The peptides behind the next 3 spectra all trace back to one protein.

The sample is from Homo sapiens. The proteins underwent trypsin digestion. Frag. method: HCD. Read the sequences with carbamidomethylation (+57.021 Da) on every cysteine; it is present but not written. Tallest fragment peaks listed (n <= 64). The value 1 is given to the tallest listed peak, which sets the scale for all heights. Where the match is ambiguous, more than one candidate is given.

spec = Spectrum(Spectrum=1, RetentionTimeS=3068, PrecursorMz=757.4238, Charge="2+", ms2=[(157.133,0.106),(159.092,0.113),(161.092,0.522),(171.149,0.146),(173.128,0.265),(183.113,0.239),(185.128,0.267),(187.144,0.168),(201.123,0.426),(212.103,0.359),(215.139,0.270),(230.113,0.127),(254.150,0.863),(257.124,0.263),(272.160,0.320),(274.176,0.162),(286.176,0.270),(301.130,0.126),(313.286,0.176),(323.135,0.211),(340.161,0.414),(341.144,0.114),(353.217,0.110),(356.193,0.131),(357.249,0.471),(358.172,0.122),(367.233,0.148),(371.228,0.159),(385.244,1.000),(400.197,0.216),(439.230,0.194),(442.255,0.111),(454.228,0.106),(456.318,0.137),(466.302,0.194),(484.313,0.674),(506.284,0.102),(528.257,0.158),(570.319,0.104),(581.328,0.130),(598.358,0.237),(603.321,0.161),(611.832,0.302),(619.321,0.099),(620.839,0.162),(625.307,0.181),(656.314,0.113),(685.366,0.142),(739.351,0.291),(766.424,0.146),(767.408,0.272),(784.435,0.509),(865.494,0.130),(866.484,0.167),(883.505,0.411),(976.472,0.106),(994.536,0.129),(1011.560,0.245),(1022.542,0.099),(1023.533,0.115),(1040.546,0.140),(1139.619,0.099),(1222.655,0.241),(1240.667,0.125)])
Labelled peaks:
  161.092 y2
  274.176 y3
  201.123 b2
  272.160 b3
  385.244 b4
  484.313 b5
  598.358 b6
  784.435 b7
  883.505 b8
  1011.560 b9
  1139.619 b10
  1240.667 b11
  183.113 b2-18
  254.150 b3-18
  367.233 b4-18
  466.302 b5-18
  581.328 b6-17
  766.424 b7-18
  767.408 b7-17
  865.494 b8-18
  866.484 b8-17
  994.536 b9-17
  1222.655 b11-18
  173.128 a2
  357.249 a4
  456.318 a5
  157.133 internal AL-28
  185.128 internal AL
  187.144 internal TL-28
  212.103 internal QT-18
  215.139 internal TL
  230.113 internal QT
  257.124 internal QQ
  286.176 internal TAL
  301.130 internal NW
  340.161 internal QQT-18
  356.193 internal VQQ
  358.172 internal QQT
  400.197 internal VNW
  528.257 internal NWVQ
  159.092 Imm-W
Top hit: VTALVNWVQQTLAA [99%]

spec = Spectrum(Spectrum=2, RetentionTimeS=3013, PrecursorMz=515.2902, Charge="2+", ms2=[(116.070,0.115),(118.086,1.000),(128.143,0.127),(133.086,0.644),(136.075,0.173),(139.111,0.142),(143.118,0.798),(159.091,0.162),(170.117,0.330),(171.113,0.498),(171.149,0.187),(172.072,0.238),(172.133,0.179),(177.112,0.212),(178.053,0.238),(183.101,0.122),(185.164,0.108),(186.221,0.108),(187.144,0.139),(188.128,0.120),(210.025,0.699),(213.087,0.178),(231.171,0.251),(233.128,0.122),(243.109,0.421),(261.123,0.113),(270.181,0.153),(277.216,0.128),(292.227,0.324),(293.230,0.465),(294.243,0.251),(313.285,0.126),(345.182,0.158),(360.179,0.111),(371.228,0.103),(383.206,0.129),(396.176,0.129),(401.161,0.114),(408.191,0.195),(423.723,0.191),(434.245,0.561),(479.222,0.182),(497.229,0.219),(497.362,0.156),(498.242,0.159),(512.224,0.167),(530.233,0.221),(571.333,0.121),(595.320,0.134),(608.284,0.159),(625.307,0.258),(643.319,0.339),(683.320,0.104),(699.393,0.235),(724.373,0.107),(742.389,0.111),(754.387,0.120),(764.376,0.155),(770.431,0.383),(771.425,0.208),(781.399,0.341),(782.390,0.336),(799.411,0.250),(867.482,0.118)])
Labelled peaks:
  118.086 y1
  231.171 y2
  172.072 b2
  243.109 b3
  530.233 b5
  643.319 b6
  742.389 b7
  799.411 b8
  270.181 y3-18
  512.224 b5-18
  625.307 b6-18
  724.373 b7-18
  781.399 b8-18
  782.390 b8-17
  371.228 internal TLVG
  159.091 Imm-W
Top hit: NGAWTLVGIV [99%]

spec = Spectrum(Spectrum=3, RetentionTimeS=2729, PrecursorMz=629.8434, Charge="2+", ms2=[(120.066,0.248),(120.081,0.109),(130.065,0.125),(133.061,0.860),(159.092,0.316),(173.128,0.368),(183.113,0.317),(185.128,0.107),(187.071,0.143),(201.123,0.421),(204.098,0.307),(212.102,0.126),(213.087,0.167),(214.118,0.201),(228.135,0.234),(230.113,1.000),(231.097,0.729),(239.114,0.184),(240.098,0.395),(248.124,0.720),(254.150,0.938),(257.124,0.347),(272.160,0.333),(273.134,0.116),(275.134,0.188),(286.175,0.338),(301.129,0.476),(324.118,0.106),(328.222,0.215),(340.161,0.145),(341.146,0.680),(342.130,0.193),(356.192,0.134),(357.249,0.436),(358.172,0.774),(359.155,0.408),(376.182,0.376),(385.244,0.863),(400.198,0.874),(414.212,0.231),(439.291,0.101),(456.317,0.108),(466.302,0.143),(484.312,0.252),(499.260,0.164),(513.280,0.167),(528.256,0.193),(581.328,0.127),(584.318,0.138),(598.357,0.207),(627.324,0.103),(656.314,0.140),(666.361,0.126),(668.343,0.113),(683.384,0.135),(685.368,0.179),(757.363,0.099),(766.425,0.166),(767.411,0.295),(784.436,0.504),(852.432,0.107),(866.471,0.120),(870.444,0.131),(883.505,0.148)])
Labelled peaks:
  120.066 y1
  248.124 y2
  376.182 y3
  201.123 b2
  272.160 b3
  385.244 b4
  484.312 b5
  598.357 b6
  784.436 b7
  883.505 b8
  230.113 y2-18
  231.097 y2-17
  358.172 y3-18
  359.155 y3-17
  757.363 y6-18
  183.113 b2-18
  254.150 b3-18
  466.302 b5-18
  581.328 b6-17
  766.425 b7-18
  767.411 b7-17
  866.471 b8-17
  173.128 a2
  357.249 a4
  456.317 a5
  185.128 internal AL
  214.118 internal VN
  228.135 internal VQ
  257.124 internal QQ
  273.134 internal NW-28
  286.175 internal TAL
  301.129 internal NW
  356.192 internal VQQ
  400.198 internal VNW
  414.212 internal WVQ
  513.280 internal LVNW
  528.256 internal NWVQ
  159.092 Imm-W
Top hit: VTALVNWVQQT [99%]

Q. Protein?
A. Chymotrypsinogen A (P00766, Bos taurus).

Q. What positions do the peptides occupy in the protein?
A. NGAWTLVGIV (204-213), VTALVNWVQQT (231-241), VTALVNWVQQTLAA (231-244).

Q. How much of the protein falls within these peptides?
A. Residue count: 24 covered of 245 total (10%).